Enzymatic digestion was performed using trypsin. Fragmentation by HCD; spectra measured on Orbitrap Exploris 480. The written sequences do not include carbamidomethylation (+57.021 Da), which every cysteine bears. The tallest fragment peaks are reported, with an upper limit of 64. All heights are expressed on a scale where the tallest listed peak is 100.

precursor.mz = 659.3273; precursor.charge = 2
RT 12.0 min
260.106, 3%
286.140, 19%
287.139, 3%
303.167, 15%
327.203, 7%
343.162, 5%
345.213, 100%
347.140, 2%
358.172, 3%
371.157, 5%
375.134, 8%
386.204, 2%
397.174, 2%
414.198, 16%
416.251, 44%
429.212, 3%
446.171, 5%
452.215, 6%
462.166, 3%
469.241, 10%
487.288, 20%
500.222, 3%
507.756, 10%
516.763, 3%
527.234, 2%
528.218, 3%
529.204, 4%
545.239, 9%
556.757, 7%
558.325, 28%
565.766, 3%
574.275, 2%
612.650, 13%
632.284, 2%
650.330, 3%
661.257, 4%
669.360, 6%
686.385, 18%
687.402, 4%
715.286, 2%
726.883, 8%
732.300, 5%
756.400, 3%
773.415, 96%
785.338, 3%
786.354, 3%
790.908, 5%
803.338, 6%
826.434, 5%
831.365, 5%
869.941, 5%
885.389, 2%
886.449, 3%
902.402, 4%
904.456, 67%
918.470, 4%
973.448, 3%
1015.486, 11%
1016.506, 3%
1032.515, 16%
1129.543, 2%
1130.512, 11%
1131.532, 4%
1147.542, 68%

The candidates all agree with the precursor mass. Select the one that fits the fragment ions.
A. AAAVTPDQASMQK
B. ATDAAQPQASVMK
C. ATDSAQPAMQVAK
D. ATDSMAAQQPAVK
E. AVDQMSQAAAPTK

Option E, AVDQMSQAAAPTK. How many b and y ions match? 0 for A, 0 for B, 0 for C, 0 for D and 17 for E.

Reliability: firm
Fragment matches:
m/z 345.213: y3 +PTK
m/z 416.251: y4 +A
m/z 487.288: y5 +A
m/z 558.325: y6 +A
m/z 686.385: y7 +Q
m/z 773.415: y8 +S
m/z 904.456: y9 +M
m/z 1032.515: y10 +Q
m/z 516.763: y10++
m/z 1147.542: y11 +D
m/z 574.275: y11++
m/z 286.140: b3 +AVD
m/z 414.198: b4 +Q
m/z 545.239: b5 +M
m/z 831.365: b8 +SQA
m/z 902.402: b9 +A
m/z 973.448: b10 +A
m/z 327.203: y3-H2O
m/z 669.360: y7-NH3
m/z 886.449: y9-H2O
m/z 1015.486: y10-NH3
m/z 507.756: y10-H2O++
m/z 1130.512: y11-NH3
m/z 565.766: y11-NH3++
m/z 397.174: b4-NH3
m/z 527.234: b5-H2O
m/z 528.218: b5-NH3
m/z 386.204: a4
m/z 260.106: internal QM
m/z 343.162: internal VDQ
m/z 347.140: internal QMS
m/z 358.172: internal SQAA
m/z 375.134: internal DQM
m/z 462.166: internal DQMS